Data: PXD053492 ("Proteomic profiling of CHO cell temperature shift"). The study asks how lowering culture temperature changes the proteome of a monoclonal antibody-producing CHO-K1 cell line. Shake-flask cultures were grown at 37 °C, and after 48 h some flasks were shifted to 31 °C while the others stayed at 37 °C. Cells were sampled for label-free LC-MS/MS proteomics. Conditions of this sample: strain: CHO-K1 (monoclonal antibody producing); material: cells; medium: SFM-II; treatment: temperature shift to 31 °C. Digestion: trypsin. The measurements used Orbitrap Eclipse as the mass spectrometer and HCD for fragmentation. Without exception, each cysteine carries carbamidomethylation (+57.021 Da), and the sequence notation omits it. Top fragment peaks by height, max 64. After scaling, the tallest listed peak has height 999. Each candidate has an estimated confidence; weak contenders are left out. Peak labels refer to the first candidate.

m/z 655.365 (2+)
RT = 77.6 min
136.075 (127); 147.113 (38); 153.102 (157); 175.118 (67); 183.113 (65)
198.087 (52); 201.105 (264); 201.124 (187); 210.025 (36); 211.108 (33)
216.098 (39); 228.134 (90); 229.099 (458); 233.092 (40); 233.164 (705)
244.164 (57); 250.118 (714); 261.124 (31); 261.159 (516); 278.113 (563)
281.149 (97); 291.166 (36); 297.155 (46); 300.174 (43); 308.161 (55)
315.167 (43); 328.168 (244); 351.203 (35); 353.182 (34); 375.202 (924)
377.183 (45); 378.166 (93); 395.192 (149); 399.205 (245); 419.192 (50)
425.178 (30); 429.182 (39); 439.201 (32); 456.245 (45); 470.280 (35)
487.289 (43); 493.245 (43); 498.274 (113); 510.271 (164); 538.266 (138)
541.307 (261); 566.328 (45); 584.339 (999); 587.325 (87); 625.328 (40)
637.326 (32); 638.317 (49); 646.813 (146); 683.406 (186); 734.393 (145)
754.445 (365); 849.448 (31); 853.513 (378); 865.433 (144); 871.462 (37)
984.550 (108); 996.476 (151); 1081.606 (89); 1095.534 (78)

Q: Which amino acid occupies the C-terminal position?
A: K (lysine).

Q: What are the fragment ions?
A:
y(1)+ +K 147.11
y(3)+ +GS 291.17
y(5)+ +PV 487.29
y(6)+ +P 584.34
y(7)+ +V 683.41
y(8)+ +A 754.45
y(9)+ +V 853.51
y(10)+ +M 984.55
y(11)+ +P 1081.61
y(11)++ 541.31
y(6)-H2O+ 566.33
b(2)-H2O+ 211.11
b(3)-H2O+ 308.16
b(4)-H2O+ 439.20
b(5)-H2O+ 538.27
a(2)+ 201.12
int(VPM) 328.17
int(PPVG) 351.20
int(PMVA) 399.21
int(PMVAV) 498.27

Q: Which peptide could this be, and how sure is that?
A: EVPMVAVPPVGSK, 90%

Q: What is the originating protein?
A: Ribosome-binding protein 1 (I79_001876, G3GVX1), residues 61 to 73; the same sequence is also encoded elsewhere (other genes: 3).

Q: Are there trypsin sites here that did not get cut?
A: No.

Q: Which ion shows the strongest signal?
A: m/z 584.339: y(6)+, the last 6 residues (PPVGSK), charge 1+.

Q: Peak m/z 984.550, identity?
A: The ion y(10)+ accounts for m/z 984.550: the last 10 residues (MVAVPPVGSK), charge 1+.